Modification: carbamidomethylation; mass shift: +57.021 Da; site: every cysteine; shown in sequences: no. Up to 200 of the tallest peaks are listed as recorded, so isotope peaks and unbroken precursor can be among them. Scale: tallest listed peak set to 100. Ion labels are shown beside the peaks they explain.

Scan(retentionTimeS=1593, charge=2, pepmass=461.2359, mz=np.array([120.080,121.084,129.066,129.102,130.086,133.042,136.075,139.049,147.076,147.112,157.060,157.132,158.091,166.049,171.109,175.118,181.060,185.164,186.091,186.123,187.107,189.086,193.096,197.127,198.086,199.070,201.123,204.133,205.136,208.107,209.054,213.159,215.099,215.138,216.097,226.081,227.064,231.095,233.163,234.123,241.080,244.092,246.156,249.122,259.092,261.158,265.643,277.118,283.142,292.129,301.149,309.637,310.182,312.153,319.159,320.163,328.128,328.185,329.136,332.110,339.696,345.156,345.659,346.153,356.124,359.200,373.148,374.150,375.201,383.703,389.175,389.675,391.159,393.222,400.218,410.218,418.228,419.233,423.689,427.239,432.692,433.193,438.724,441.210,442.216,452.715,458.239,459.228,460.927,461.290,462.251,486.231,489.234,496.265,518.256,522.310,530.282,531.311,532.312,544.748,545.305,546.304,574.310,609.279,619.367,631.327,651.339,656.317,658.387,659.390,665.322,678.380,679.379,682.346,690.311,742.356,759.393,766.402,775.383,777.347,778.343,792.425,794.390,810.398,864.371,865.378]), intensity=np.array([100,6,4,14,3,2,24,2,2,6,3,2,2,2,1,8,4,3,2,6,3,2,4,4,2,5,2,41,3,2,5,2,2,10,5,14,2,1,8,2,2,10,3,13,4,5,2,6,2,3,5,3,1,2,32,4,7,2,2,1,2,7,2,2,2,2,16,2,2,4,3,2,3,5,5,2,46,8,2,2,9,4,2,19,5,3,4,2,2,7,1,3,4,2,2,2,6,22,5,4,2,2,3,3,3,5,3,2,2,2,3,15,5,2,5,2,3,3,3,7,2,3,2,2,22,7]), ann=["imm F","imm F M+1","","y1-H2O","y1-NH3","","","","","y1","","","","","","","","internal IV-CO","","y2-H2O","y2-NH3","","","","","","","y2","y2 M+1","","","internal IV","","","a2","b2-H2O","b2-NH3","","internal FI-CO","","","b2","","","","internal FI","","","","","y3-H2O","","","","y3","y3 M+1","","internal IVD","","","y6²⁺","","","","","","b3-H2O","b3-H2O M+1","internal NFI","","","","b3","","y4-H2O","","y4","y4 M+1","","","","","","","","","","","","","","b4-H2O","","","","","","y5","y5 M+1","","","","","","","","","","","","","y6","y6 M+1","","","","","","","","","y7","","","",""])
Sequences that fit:
* ENFIVDGK [very strong]
Modifications: none
Error: -3.4 ppm
Backbone bonds with an ion: 7 of 7
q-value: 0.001
Source protein: tRNA (32-2'-O)-methyltransferase regulator THADA (CELE_Y92H12A.5, W6RTG0)
Protein positions: 479-486
Protein's organism: Caenorhabditis elegans
Observed mass: 920.457 Da

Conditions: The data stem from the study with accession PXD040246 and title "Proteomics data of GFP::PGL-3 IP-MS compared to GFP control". Taxonomy: Caenorhabditis elegans. Recorded for this sample: material: embryos; treatment: heat stress (26 °C); extract: GFP-Trap immunoprecipitation. Protein cleavage by trypsin. How were the spectra acquired? On Orbitrap Exploris 480, using HCD.